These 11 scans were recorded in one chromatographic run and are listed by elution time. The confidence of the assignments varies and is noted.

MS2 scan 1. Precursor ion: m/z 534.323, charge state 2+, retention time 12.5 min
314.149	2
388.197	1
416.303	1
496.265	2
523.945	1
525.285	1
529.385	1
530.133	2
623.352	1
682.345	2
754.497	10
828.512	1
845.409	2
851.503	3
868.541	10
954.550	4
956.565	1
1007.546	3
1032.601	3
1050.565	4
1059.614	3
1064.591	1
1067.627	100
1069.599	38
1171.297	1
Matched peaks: 416.303: y3, 529.385: y4, 754.497: y6, 868.541: y7, 314.149: b3, 1067.627: prec
Leading candidate: AQNPQIKRI [fairly high]

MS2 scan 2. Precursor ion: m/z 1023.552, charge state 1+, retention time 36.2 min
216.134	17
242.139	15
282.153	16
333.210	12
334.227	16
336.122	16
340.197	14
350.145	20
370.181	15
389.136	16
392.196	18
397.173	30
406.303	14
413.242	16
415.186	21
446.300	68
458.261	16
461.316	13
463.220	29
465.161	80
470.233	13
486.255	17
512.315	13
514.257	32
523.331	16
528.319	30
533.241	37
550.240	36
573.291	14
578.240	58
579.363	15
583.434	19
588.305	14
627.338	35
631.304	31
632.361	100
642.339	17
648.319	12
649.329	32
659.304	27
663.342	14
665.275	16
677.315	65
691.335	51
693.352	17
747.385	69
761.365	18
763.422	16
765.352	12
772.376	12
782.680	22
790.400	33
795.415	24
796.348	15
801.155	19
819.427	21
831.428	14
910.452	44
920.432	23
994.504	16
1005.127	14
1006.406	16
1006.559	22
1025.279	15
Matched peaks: 333.210: y3, 446.300: y4, 632.361: y6, 747.385: y7, 910.452: y8, 392.196: b3, 578.240: b5, 691.335: b6, 790.400: b7, 216.134: y2-H2O, 772.376: b7-H2O, 663.342: a6, 336.122: internal YDG, 415.186: internal DGEL, 465.161: internal YDGE
Leading candidate: IYDGELVSK [high]

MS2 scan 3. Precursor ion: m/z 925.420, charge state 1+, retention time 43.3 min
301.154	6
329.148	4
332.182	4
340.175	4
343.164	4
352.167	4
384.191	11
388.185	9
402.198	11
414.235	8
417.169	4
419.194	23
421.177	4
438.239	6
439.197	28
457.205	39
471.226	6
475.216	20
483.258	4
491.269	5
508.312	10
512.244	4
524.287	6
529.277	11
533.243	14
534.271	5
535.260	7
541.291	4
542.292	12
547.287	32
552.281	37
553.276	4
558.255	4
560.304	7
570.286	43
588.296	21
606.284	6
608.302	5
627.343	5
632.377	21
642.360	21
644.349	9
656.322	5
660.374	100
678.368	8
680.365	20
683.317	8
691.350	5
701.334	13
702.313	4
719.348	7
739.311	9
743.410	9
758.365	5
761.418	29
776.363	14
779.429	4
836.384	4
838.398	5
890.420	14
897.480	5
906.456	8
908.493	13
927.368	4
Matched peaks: 739.311: y7, 838.398: y8, 301.154: b3, 388.185: b4, 475.216: b5, 588.296: b6, 719.348: b7, 776.363: b8, 457.205: b5-H2O, 570.286: b6-H2O, 701.334: b7-H2O, 702.313: b7-NH3, 758.365: b8-H2O, 560.304: a6, 691.350: a7, 402.198: internal NSSI, 419.194: internal SSIM
Leading candidate: SVNSSIMGM [high]

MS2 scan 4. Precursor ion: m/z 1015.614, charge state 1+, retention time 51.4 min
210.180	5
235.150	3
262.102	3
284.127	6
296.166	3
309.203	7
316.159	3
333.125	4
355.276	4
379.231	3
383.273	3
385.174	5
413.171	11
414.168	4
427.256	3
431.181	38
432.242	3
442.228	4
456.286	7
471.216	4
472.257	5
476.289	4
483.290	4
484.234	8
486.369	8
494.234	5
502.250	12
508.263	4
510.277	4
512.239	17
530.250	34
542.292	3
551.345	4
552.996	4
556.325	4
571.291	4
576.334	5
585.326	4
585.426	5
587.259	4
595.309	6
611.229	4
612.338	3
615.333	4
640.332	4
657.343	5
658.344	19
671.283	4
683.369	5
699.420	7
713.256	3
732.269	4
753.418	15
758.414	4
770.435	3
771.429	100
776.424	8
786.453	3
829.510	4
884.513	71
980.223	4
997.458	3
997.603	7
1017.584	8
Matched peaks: 486.369: y4, 829.510: y7, 316.159: b3, 431.181: b4, 530.250: b5, 658.344: b6, 771.429: b7, 884.513: b8, 413.171: b4-H2O, 512.239: b5-H2O, 640.332: b6-H2O, 753.418: b7-H2O, 502.250: a5, 997.603: prec-H2O, 355.276: internal KLI, 456.286: internal DVKL, 414.168: b4-H2O 13C
Leading candidate: SVEDVKLII [high]

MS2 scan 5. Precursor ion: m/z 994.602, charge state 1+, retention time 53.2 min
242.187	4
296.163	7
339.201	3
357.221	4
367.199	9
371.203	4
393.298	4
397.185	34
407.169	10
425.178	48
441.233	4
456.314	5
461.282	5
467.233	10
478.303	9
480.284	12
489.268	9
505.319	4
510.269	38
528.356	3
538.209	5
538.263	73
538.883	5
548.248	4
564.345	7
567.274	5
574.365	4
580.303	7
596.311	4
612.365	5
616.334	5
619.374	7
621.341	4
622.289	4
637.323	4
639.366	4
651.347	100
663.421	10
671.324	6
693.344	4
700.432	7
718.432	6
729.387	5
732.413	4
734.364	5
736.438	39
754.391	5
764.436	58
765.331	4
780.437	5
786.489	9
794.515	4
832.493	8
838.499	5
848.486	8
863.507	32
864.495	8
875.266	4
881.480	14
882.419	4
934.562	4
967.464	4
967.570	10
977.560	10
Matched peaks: 794.515: y7, 425.178: b4, 538.263: b5, 651.347: b6, 764.436: b7, 863.507: b8, 407.169: b4-H2O, 397.185: a4, 510.269: a5, 736.438: a7, 977.560: prec-NH3, 467.233: internal ESHI
Leading candidate: AESHIILVL [fairly high]

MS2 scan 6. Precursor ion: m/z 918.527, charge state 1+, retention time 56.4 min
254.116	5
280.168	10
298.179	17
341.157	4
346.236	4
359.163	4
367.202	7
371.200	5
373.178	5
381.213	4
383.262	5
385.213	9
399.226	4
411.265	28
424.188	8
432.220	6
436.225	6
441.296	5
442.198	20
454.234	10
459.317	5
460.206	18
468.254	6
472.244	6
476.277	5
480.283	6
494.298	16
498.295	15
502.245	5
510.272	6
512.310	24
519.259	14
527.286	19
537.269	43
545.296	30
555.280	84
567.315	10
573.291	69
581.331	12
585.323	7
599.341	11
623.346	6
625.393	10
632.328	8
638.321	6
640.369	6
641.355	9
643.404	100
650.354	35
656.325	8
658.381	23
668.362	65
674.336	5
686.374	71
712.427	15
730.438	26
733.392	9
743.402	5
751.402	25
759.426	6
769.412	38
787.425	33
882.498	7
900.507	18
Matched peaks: 346.236: y3, 459.317: y4, 643.404: y6, 730.438: y7, 373.178: b4, 460.206: b5, 573.291: b6, 686.374: b7, 787.425: b8, 625.393: y6-H2O, 712.427: y7-H2O, 442.198: b5-H2O, 555.280: b6-H2O, 668.362: b7-H2O, 769.412: b8-H2O, 545.296: a6, 658.381: a7, 759.426: a8, 900.507: prec-H2O, 280.168: internal PSI-H2O, 298.179: internal PSI, 359.163: internal SSPS, 385.213: internal SPSI, 411.265: internal PSIL, 512.310: internal PSILT
Leading candidate: TSSPSILTL [high]

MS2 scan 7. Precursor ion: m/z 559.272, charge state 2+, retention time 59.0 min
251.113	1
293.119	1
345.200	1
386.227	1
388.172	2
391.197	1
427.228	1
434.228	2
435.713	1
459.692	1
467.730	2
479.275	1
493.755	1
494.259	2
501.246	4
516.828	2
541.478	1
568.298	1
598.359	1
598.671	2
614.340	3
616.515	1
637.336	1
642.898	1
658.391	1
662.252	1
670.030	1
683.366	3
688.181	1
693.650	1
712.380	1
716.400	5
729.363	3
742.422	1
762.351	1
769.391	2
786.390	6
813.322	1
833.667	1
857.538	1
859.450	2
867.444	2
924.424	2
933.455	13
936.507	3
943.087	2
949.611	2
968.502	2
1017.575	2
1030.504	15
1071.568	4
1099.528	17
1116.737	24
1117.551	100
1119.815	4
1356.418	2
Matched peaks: 251.113: y2, 388.172: y3, 501.246: y4, 614.340: y5, 729.363: y6, 786.390: y7, 933.455: y8, 1030.504: y9, 867.444: b8, 434.228: b8(2+), 968.502: b9, 712.380: b7-H2O, 1117.551: prec
Leading candidate: SPFGDLLHTM [high]

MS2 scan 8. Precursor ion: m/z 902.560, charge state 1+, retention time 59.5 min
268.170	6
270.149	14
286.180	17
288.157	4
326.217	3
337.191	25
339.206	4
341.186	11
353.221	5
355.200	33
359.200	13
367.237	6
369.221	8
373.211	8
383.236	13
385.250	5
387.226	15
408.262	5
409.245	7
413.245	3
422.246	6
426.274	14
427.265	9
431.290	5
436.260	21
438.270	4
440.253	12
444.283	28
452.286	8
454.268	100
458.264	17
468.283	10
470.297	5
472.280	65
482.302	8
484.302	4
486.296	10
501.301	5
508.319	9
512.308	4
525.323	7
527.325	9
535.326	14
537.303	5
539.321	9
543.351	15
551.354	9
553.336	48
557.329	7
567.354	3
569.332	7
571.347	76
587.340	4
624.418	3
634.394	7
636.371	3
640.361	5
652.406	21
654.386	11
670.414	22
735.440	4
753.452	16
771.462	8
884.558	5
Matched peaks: 431.290: y4, 286.180: b3, 373.211: b4, 472.280: b5, 571.347: b6, 670.414: b7, 771.462: b8, 355.200: b4-H2O, 454.268: b5-H2O, 553.336: b6-H2O, 652.406: b7-H2O, 753.452: b8-H2O, 444.283: a5, 543.351: a6, 884.558: prec-H2O, 270.149: internal TSV-H2O, 288.157: internal TSV, 385.250: internal SVVV, 387.226: internal TSVV
Leading candidate: ALTSVVVTL [high]

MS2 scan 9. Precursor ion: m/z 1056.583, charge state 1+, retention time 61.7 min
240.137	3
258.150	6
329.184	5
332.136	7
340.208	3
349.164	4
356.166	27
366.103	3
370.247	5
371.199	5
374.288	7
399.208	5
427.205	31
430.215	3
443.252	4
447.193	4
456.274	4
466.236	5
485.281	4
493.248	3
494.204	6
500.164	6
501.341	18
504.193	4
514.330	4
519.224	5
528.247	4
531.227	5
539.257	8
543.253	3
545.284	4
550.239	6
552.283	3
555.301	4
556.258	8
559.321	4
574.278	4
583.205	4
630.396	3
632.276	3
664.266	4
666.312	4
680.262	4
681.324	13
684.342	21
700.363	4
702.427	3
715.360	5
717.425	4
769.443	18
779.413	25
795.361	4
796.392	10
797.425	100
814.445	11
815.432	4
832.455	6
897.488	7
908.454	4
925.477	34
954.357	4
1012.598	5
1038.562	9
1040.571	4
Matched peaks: 501.341: y4, 630.396: y5, 832.455: y7, 356.166: b3, 427.205: b4, 556.258: b5, 684.342: b6, 797.425: b7, 925.477: b8, 814.445: y7-H2O, 815.432: y7-NH3, 779.413: b7-H2O, 908.454: b8-NH3, 399.208: a4, 528.247: a5, 897.488: a8, 1038.562: prec-H2O, 240.137: internal EK-H2O, 258.150: internal EK, 329.184: internal AEK, 370.247: internal KLQ
Leading candidate: [Gln->pyro-Glu]-QLMAEKLQL [high]

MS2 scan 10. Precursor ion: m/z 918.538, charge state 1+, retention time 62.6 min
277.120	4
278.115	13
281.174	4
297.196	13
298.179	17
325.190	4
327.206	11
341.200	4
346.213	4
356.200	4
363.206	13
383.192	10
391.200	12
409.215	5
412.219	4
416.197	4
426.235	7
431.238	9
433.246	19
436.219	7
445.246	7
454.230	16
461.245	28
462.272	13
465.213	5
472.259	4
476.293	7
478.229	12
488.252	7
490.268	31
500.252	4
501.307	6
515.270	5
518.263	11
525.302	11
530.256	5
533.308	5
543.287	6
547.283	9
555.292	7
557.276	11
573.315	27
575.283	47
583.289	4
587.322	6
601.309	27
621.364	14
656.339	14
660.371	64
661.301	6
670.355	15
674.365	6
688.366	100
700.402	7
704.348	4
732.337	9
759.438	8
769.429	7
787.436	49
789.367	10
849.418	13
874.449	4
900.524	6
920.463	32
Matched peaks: 621.364: y6, 298.179: b3, 461.245: b4, 518.263: b5, 575.283: b6, 688.366: b7, 787.436: b8, 500.252: b5-H2O, 557.276: b6-H2O, 670.355: b7-H2O, 769.429: b8-H2O, 433.246: a4, 490.268: a5, 547.283: a6, 660.371: a7, 759.438: a8, 900.524: prec-H2O, 278.115: internal YGG, 327.206: internal GGLV, 391.200: internal IYGG, 488.252: internal PIYGG
Leading candidate: SPIYGGLVL [high]

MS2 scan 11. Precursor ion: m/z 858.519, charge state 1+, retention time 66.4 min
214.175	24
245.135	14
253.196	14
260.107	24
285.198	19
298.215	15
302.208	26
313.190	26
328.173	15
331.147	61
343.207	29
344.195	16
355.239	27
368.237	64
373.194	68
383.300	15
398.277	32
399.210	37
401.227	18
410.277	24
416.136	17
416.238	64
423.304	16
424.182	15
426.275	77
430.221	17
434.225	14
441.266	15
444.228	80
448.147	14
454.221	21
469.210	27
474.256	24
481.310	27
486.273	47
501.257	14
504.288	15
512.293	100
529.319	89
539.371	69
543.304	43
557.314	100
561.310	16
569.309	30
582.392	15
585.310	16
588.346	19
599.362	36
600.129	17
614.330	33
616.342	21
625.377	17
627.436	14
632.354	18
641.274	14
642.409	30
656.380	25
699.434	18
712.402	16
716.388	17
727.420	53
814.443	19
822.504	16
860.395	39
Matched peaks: 302.208: y3, 504.288: y5, 561.310: y6, 632.354: y7, 298.215: b3, 355.239: b4, 486.273: b5, 557.314: b6, 727.420: b8, 529.319: a6, 699.434: a8
Leading candidate: LLAGMALGI [low]; or LIQMAVAL [low]
Another sequence also explains some of the peaks.

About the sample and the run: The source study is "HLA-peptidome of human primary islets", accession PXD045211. Organism of origin: Homo sapiens. Sample conditions: material: pancreatic islets; clinical group: non-diabetic donor; treatment: none (untreated); extract: HLA class I-bound peptides (W6/32 immunoprecipitation). A protease was not used on the sample before the peptides were measured. Acquisition was done on timsTOF SCP.